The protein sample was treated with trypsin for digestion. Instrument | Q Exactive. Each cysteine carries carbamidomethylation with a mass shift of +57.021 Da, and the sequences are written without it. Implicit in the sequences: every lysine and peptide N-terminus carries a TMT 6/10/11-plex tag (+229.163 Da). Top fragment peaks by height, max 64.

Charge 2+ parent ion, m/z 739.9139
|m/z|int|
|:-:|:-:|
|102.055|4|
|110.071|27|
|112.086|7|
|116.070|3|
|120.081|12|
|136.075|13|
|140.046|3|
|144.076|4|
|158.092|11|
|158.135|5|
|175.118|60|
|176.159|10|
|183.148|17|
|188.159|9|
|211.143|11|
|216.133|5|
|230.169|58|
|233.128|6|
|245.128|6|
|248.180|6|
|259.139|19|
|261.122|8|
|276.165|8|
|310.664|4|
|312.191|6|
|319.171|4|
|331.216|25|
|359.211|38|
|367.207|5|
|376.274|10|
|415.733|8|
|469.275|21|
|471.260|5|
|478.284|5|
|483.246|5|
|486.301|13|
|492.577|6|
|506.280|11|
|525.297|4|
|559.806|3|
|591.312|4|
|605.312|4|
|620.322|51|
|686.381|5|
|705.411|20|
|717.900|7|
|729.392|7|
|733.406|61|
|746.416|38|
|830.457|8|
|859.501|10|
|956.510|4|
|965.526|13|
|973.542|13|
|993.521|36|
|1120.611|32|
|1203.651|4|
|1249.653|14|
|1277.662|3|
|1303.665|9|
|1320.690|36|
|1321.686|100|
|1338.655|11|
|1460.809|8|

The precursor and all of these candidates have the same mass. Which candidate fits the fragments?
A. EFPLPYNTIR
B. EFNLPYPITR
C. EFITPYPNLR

(B)

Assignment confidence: 99%
Fragment matches:
y1	175.12
y2	276.17
y4	486.30
y6	746.42
y7	859.50
y8	973.54
y9	1120.61
b1	359.21
b2	506.28
b3	620.32
b4	733.41
b5	830.46
b6	993.52
b8	1203.65
y1-NH3	158.09
y2-NH3	259.14
y4-NH3	469.28
y6-NH3	729.39
y8-NH3	956.51
a1	331.22
a2	478.28
a4	705.41
a6	965.53
internal-LP-CO	183.15
internal-LP	211.14
internal-PY-CO	233.13
internal-PY	261.12
internal-PIT	312.19
internal-LPYP	471.26
E immonium	102.06
R-NH3 immonium	112.09
F immonium	120.08
Y immonium	136.08
intact tag	230.17